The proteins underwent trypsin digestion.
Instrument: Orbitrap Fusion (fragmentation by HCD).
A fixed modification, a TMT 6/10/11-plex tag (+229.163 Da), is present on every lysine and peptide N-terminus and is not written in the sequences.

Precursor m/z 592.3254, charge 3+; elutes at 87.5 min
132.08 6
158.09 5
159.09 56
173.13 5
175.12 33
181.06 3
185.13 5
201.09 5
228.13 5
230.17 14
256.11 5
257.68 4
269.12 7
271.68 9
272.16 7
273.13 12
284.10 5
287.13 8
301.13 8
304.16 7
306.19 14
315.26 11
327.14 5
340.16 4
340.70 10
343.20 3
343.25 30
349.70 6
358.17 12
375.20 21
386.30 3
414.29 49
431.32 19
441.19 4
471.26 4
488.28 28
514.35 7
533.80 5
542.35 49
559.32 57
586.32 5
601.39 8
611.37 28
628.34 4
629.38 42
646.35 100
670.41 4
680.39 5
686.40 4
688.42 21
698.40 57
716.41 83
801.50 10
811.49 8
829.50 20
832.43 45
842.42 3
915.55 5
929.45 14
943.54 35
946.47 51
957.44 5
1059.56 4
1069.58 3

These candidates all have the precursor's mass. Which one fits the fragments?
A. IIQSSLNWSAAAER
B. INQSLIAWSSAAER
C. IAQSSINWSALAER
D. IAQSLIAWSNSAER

Selected: C, IAQSSINWSALAER. b and y ions that find a matching peak: 4 for A, 4 for B, 16 for C and 7 for D.

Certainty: near certain
Explained peaks: 646.35: y6, 716.41: b5, 698.40: b5-H2O, 559.32: y5, 159.09: Imm-W, 946.47: y8, 414.29: b2, 542.35: b3, 832.43: y7, 629.38: b4, 943.54: b7, 175.12: y1, 343.25: b1, 611.37: b4-H2O, 488.28: y4, 688.42: a5, 375.20: y3, 829.50: b6, 230.17: whole tag, 929.45: y8-NH3, 358.17: y3-NH3, 273.13: int. NW-CO, 315.26: a1, 801.50: a6, 287.13: y2-NH3, 811.49: b6-H2O, 601.39: a4, 301.13: int. NW, 304.16: y2, 514.35: a3, 272.16: int. SAL, 586.32: precursor-H2O+++, 158.09: y1-NH3, 201.09: int. AE, 228.13: int. IN, 915.55: a7, 185.13: int. AL, 471.26: y4-NH3, 1059.56: y9, 628.34: y6-H2O, 386.30: a2, 343.20: int. SALA